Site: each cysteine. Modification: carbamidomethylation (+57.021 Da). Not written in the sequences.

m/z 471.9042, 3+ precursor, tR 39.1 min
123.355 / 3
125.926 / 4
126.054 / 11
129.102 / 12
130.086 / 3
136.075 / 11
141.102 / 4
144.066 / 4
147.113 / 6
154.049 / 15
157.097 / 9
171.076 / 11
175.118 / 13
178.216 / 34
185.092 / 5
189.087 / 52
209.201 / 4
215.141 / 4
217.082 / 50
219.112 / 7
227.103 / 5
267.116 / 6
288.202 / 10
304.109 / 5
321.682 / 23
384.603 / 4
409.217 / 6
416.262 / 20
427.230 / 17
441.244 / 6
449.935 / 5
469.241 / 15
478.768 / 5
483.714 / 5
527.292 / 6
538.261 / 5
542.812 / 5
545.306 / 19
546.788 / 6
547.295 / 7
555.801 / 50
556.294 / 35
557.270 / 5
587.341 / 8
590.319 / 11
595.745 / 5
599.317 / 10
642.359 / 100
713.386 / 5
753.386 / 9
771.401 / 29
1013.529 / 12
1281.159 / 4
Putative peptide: SESPK[+114.0429]EPEQLR (99%)
PTMs: a diglycine remnant of ubiquitin on K5
Error: +0.8 ppm
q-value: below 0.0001
Measured neutral mass: 1412.691 Da
Stretches of unproven order: S1-E2
Identified fragments:
123.355 / 3 ?
125.926 / 4 ?
126.054 / 11 ?
129.102 / 12 ?
130.086 / 3 ?
136.075 / 11 ?
141.102 / 4 ?
144.066 / 4 ?
147.113 / 6 ?
154.049 / 15 ?
157.097 / 9 internal-SP-CO
171.076 / 11 ?
175.118 / 13 y1+
178.216 / 34 ?
185.092 / 5 internal-SP
189.087 / 52 a2+
209.201 / 4 ?
215.141 / 4 ?
217.082 / 50 b2+
219.112 / 7 ?
227.103 / 5 internal-EP
267.116 / 6 ?
288.202 / 10 y2+
304.109 / 5 b3+
321.682 / 23 y5++
384.603 / 4 ?
409.217 / 6 internal-SPK[+114.0429]-H2O
416.262 / 20 y3+
427.230 / 17 internal-SPK[+114.0429]
441.244 / 6 ?
449.935 / 5 ?
469.241 / 15 internal-PK[+114.0429]E
478.768 / 5 ?
483.714 / 5 ?
527.292 / 6 y4-H2O+
538.261 / 5 ?
542.812 / 5 ?
545.306 / 19 y4+
546.788 / 6 y8-H2O++
547.295 / 7 y8-NH3++
555.801 / 50 y8++
556.294 / 35 ?
557.270 / 5 ?
587.341 / 8 ?
590.319 / 11 y9-H2O++
595.745 / 5 ?
599.317 / 10 y9++
642.359 / 100 y5+
713.386 / 5 ?
753.386 / 9 y6-H2O+
771.401 / 29 y6+
1013.529 / 12 y7+
1281.159 / 4 ?

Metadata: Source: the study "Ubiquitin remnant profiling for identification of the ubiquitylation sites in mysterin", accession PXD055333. Organism(s): Homo sapiens. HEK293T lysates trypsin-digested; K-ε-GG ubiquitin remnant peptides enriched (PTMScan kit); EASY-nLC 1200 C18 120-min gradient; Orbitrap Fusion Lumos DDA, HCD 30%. Sample conditions: strain: HEK293T; material: cells; genotype: mysterin ATPase mutant (K2426A/K2775A) overexpression; extract: K-ε-GG ubiquitin remnant peptide enrichment. The proteins were cleaved with trypsin. Fragmentation by HCD; spectra measured on Orbitrap Fusion Lumos.